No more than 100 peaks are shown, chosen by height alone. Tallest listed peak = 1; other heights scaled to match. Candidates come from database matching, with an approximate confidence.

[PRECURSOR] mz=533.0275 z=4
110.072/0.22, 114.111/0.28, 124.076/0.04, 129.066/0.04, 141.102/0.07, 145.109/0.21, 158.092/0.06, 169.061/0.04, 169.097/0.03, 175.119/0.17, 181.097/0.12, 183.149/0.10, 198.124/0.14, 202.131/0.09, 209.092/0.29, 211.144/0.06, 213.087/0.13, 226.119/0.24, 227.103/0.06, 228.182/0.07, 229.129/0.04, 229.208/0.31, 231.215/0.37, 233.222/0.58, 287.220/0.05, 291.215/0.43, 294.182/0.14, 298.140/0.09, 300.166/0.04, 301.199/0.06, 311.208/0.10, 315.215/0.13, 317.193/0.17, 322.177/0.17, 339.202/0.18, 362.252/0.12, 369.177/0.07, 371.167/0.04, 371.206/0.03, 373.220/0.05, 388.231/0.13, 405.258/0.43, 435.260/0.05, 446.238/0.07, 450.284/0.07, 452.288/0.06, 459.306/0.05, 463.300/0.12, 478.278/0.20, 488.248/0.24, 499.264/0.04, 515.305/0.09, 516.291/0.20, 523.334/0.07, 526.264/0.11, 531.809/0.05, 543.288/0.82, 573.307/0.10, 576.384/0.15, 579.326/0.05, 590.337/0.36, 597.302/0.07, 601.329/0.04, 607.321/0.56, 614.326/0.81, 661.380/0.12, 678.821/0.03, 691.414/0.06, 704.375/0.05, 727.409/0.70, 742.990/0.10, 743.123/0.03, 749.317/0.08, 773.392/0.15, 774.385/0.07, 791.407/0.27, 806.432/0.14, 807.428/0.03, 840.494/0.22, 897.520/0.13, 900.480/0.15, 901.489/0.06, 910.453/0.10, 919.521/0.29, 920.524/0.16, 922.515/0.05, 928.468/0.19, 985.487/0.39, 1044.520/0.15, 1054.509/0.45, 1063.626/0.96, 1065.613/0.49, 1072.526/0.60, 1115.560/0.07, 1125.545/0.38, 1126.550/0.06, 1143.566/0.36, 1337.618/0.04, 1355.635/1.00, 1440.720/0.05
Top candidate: [iTRAQ4plex]-GLYEPSHGSAPDIAGQNK[iTRAQ4plex] [very strong, 99%]
Mods: an iTRAQ 4-plex tag on the N-terminus and an iTRAQ 4-plex tag on K18; Molecular formula: C87[13C]6H145N25[15N]2O30; Calculated mass: 2128.0793 Da; Share of listed intensity explained: 43%; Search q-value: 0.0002; Protein: 3-isopropylmalate dehydrogenase (leuB, Q5F8T6); Residues whose order the peaks leave open: P11-D12, G15-Q16
Peak identities: 110.072 immonium H; 114.111 reporter ion; 145.109 cleaved tag; 202.131 b1; 287.220 a2; 291.215 y1; 315.215 b2; 371.167 internal AGQN; 388.231 y2-NH3; 405.258 y2; 450.284 a3; 478.278 b3; 515.305 y3-H2O; 516.291 y3-NH3; 573.307 y4-NH3; 579.326 a4; 590.337 y4; 607.321 b4; 661.380 y5; 704.375 b5; 773.392 b6-H2O; 791.407 b6; 910.453 b7-H2O; 928.468 b7; 985.487 b8; 1044.520 a9; 1054.509 b9-H2O; 1072.526 b9; 1115.560 a10; 1125.545 b10-H2O; 1126.550 b10-H2O isotope; 1143.566 b10; 1337.618 b12-H2O; 1355.635 b12

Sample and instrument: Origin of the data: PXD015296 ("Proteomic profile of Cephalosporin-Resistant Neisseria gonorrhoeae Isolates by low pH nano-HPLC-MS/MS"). Sample origin: Neisseria gonorrhoeae. Cells grown 20 h on GC agar, lysed in urea/SDS with sonication, reduced, alkylated, acetone-precipitated, trypsin-digested, iTRAQ 4plex labelled and pooled; high-pH RP fractionation into 12 fractions; nano-LC C18 on Q Exactive. Protease used: trypsin. The measurements were made on Q Exactive.